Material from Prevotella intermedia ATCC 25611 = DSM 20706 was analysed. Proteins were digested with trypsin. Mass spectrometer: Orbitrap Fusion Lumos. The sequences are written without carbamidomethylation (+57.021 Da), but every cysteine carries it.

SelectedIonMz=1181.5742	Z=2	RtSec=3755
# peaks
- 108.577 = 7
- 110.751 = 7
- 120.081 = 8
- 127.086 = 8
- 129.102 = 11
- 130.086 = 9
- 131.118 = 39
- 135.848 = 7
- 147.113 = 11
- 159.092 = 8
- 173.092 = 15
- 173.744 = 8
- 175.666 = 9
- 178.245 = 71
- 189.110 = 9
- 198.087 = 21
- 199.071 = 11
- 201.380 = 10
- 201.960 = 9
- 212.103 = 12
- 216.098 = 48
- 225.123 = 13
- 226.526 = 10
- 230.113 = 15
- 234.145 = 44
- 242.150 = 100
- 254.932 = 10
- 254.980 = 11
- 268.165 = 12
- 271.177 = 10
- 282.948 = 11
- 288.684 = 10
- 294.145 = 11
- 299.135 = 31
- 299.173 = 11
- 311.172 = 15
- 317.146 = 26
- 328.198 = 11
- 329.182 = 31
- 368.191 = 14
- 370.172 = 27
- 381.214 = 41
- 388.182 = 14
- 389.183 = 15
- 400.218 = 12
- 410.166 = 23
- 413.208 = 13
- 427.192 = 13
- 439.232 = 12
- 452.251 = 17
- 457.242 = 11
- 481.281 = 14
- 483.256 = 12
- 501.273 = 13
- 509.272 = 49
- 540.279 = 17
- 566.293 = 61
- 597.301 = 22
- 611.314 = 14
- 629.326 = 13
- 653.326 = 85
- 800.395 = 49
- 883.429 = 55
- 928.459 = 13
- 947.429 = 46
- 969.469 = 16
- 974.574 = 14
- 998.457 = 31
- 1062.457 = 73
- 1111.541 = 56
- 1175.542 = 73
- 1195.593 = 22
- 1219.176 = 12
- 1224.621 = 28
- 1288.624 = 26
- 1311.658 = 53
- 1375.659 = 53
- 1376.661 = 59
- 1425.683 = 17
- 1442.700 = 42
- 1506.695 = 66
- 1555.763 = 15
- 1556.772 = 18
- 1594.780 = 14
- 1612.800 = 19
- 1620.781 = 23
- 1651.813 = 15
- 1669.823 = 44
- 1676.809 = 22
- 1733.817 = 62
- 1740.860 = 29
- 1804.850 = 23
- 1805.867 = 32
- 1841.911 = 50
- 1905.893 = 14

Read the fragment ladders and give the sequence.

The neutral mass of the precursor (m/z 1181.5742, 2+) is 2361.134 Da.

In the y series, reading runs from the C-terminus and begins at water plus a proton (19.018):
y1 147.113: +128.095 = K
y2 234.145: +87.032 = S
y3 381.214: +147.069 = F
y4 452.251: +71.037 = A
y5 509.272: +57.021 = G
y6 566.293: +57.021 = G
y7 653.326: +87.033 = S
y8 800.395: +147.069 = F
y9 947.429: +147.034 = M(+15.99)
y10 1062.457: +115.028 = D
y11 1175.542: +113.085 = L/I
y12 1288.624: +113.082 = L/I
y13 1375.659: +87.035 = S
y14 1506.695: +131.036 = M
y16 1676.809: +170.114 = a gap consistent with A + V, or G + L/I
y17 1733.817: +57.008 = G
y18 1804.850: +71.033 = A
y19 1905.893: +101.043 = T
Whole peptide (MH+) minus the last y ion: 456.25 = a gap, not read here

b series, N-terminal residue first, counted from a proton (1.007):
b2 242.150: +241.143 = a gap consistent with L/I + Q
b3 329.182: +87.032 = S
b4 457.242: +128.060 = Q
b6 629.326: +172.084 = a gap consistent with A + T

So far the sequence reads [241.143]SQTAG[170.114]MSLLDM[Oxidation]FSGGAFSK, with masses in place of the unread parts. L = Leu or Ile.

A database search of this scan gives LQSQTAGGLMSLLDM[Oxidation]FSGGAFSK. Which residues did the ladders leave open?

241.143 Da is LQ, whose residues add up to 241.143.
170.114 Da is GL, whose residues add up to 170.106.
Its calculated mass is 2361.134 Da, and the precursor gives 2361.134.

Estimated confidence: very high, 99%
Assigned peaks: 120.081 [imm F], 129.102 [y1-H2O], 130.086 [y1-NH3], 147.113 [y1], 173.092 [internal TA], 198.087 [internal QS-H2O], 212.103 [internal QT-H2O], 216.098 [internal QS], 225.123 [b2-NH3], 230.113 [internal QT], 234.145 [y2], 242.150 [b2], 299.135 [internal SQT-H2O], 299.173 [internal AGGL], 311.172 [b3-H2O], 317.146 [internal SQT], 329.182 [b3], 381.214 [y3], 388.182 [internal SQTA], 389.183 [internal GLMS], 439.232 [b4-H2O], 452.251 [y4], 457.242 [b4], 509.272 [y5], 540.279 [b5-H2O], 566.293 [y6], 611.314 [b6-H2O], 629.326 [b6], 653.326 [y7], 800.395 [y8], 883.429 [y9-CH4SO], 947.429 [y9], 998.457 [y10-CH4SO], 1062.457 [y10], 1111.541 [y11-CH4SO], 1175.542 [y11], 1224.621 [y12-CH4SO], 1288.624 [y12], 1311.658 [y13-CH4SO], 1375.659 [y13], 1376.661 [y13 iso1], 1442.700 [y14-CH4SO], 1506.695 [y14], 1612.800 [y16-CH4SO], 1669.823 [y17-CH4SO], 1676.809 [y16], 1733.817 [y17], 1740.860 [y18-CH4SO], 1804.850 [y18], 1805.867 [y18 iso1], 1841.911 [y19-CH4SO], 1905.893 [y19]